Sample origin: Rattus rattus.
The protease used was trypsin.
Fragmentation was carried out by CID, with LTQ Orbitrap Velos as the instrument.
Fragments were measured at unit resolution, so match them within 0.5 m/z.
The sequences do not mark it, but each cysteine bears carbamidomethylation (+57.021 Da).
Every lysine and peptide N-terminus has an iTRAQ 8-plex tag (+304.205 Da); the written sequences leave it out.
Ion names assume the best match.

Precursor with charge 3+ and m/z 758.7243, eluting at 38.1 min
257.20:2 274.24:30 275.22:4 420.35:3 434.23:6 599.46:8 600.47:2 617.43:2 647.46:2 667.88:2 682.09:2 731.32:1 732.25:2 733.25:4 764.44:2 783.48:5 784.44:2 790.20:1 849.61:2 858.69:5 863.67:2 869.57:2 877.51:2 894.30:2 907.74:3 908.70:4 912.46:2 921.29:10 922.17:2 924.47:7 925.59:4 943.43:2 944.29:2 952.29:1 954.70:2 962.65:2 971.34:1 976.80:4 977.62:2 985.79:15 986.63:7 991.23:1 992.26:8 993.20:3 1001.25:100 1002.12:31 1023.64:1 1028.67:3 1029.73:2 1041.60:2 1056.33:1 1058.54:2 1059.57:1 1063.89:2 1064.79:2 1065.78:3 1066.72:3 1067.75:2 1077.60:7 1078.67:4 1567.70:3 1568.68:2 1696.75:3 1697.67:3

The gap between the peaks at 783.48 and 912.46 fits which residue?
A difference of 128.98 is observed; it matches glutamate (E), residue mass 129.04.

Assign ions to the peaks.
y2 +VR: 274.24
y7: 783.48
y8 +E: 912.46
y9 +E: 1041.60
y10++ +R: 599.46
y15: 1696.75
y17++ +SG: 921.29
b1 +E: 434.23
b5: 764.44
b8 +VVD: 1077.60
b13++: 858.69
b15++ +VA: 943.43
b16++ +D: 1001.25
y2-NH3: 257.20
y7 isotope: 784.44
b8 isotope: 1078.67
y15 isotope: 1697.67

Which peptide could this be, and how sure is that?
ESGSVVVDREESHVADVR
Probability: 99%
Next best: none found

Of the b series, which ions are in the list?
b1, b5, b8, b13, b15 and b16.